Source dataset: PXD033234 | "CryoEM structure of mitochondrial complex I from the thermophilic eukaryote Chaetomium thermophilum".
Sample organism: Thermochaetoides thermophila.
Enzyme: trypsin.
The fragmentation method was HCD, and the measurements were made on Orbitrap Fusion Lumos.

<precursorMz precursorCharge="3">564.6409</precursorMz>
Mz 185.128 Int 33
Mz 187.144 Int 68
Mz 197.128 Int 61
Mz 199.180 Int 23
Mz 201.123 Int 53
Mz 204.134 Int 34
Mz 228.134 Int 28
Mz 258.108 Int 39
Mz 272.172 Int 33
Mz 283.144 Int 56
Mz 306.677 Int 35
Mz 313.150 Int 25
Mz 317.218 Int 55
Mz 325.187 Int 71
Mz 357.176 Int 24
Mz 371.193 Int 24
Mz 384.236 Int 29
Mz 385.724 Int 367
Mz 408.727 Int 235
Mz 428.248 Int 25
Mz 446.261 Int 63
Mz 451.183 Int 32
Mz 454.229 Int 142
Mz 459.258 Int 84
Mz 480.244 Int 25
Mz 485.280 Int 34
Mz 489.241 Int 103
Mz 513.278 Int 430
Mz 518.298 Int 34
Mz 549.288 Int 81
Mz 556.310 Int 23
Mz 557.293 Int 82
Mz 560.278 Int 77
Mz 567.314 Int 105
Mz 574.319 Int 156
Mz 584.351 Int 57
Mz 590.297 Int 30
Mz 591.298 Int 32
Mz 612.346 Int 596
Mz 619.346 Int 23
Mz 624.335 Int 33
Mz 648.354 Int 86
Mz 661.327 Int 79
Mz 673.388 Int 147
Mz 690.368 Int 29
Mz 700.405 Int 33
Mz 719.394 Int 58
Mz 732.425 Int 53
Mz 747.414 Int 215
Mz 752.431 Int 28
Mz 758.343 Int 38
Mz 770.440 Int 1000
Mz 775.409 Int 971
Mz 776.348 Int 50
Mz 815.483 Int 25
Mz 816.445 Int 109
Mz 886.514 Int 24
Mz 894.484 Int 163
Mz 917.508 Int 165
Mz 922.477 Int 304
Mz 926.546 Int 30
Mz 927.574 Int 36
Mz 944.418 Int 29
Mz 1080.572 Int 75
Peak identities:
- internal-PV, 197.128
- y2, 204.134
- internal-LN, 228.134
- internal-QE, 258.108
- b5++, 306.677
- y3, 317.218
- internal-PVQ, 325.187
- internal-LNE, 357.176
- internal-QEL, 371.193
- b3, 384.236
- y7++, 385.724
- y4-H2O, 428.248
- y4, 446.261
- internal-PVQE, 454.229
- y8++, 459.258
- a4, 485.280
- b4, 513.278
- y5-H2O, 556.310
- y5-NH3, 557.293
- internal-PVQEL, 567.314
- y5, 574.319
- a5, 584.351
- b5, 612.346
- internal-PVQELG, 624.335
- y6, 673.388
- a6, 747.414
- y7-H2O, 752.431
- y7, 770.440
- b6, 775.409
- a7, 894.484
- y8, 917.508
- b7, 922.477
- y9, 1080.572
Best candidate: RLNEVYFPVQELGK - confident
Calculated monoisotopic mass: 1690.9043 Da | Error: -2.0 ppm | Bond coverage: 10 of 13 | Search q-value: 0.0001 | Stretches of unproven order: R1-N3, G13-K14